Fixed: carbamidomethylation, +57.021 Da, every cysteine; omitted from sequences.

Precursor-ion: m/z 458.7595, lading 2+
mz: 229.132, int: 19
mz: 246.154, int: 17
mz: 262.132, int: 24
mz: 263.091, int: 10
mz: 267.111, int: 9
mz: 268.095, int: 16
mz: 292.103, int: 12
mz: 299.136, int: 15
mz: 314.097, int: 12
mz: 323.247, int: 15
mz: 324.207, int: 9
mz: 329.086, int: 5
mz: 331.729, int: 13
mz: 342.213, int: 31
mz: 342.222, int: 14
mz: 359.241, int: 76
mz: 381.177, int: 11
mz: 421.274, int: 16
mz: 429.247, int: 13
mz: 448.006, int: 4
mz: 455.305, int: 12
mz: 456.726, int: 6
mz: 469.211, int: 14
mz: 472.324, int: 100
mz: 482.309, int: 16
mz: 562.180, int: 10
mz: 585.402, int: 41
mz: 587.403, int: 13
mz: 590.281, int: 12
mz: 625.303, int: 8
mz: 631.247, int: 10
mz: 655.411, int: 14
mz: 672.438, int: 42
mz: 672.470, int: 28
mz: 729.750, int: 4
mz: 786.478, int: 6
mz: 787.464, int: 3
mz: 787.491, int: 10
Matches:
* EDSLLLAR 50%
* EDSLILAR 50%
The I/L forms fit the peaks equally well.
Precursor neutral mass: 915.504 Da
Ions assigned (best match):
* 246.15 = y2
* 359.24 = y3
* 472.32 = y4
* 585.40 = y5
* 672.44 = y6
* 787.46 = y7
* 229.13 = y2-NH3
* 342.21 = y3-NH3
* 455.31 = y4-NH3
* 655.41 = y6-NH3
* 314.10 = b3-H2O

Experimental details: Proteins were digested with trypsin. Spectra were acquired on timsTOF Pro.